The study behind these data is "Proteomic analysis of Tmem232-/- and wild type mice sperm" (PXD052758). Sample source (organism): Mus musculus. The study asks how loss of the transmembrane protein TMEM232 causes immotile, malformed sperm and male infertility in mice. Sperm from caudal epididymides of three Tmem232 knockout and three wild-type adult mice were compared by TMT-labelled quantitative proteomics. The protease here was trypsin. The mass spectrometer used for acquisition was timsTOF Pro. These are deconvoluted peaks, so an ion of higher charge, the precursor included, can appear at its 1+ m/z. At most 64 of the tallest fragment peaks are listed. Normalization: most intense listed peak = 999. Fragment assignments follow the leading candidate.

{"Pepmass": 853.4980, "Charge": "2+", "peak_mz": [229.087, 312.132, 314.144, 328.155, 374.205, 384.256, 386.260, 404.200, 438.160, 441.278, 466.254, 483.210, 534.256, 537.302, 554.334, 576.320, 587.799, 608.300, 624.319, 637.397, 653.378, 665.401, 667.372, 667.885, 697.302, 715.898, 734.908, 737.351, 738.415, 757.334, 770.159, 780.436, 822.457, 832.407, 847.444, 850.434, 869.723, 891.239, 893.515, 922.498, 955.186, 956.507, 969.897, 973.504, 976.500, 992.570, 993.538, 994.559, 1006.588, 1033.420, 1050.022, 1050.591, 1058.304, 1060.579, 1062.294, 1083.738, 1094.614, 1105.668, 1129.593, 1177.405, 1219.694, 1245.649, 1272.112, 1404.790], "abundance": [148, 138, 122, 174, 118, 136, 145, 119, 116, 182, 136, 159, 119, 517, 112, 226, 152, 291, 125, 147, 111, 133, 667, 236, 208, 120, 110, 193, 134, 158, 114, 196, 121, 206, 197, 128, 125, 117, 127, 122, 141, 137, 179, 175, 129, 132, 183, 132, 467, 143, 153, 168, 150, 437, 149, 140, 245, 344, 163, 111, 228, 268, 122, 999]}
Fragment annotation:
* 665.401 = b8
* 780.436 = b9
* 893.515 = b10
* 1006.588 = b11
* 1105.668 = b12
* 1219.694 = b13
* 1404.790 = b15
* 637.397 = internal-PVDLLV
First choice: ALGGIGPVDLLVNNAALV (0.70)
Measured neutral mass: 1704.981 Da